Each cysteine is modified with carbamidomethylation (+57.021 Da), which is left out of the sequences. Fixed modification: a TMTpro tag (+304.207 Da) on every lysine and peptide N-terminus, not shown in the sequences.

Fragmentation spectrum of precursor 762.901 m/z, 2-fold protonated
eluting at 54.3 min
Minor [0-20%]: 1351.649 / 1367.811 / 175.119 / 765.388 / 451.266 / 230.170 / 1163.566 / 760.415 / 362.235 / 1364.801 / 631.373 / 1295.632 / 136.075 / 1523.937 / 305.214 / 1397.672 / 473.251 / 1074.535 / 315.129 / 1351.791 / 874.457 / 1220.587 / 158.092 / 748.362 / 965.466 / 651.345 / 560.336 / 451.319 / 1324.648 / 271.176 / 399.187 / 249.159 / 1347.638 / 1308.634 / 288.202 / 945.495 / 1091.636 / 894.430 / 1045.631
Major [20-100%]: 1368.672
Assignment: GPTAENAEYLR - 99%
Calculated monoisotopic mass: 1523.7905 Da
Share of listed intensity explained: 35%
Cleavages seen: 9 of 10
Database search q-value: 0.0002
Source protein: Epidermal growth factor receptor (Egfr, Q01279)
Residues the ladder does not order: P2-T3
Identified fragments: 136.075 (immonium Y); 158.092 (y1-NH3); 175.119 (y1); 271.176 (y2-NH3); 288.202 (y2); 305.214 (cleaved tag); 315.129 (int AEN); 362.235 (b1); 399.187 (int PTAE); 451.266 (y3); 560.336 (b3); 631.373 (b4); 651.345 (y5); 748.362 (y6-NH3); 760.415 (b5); 765.388 (y6); 874.457 (b6); 894.430 (y7); 945.495 (b7); 965.466 (y8); 1074.535 (b8); 1163.566 (y10)

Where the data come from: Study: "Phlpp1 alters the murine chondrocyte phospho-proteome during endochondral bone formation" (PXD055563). The sample was taken from Mus musculus. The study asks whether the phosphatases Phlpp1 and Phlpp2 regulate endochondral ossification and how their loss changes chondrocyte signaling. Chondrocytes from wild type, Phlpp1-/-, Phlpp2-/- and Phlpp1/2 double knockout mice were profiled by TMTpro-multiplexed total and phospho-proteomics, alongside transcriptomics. Experimental condition: material: chondrocytes; extract: total protein (unenriched); fraction: 03. The proteins underwent trypsin digestion. Instrument | Orbitrap Fusion Lumos.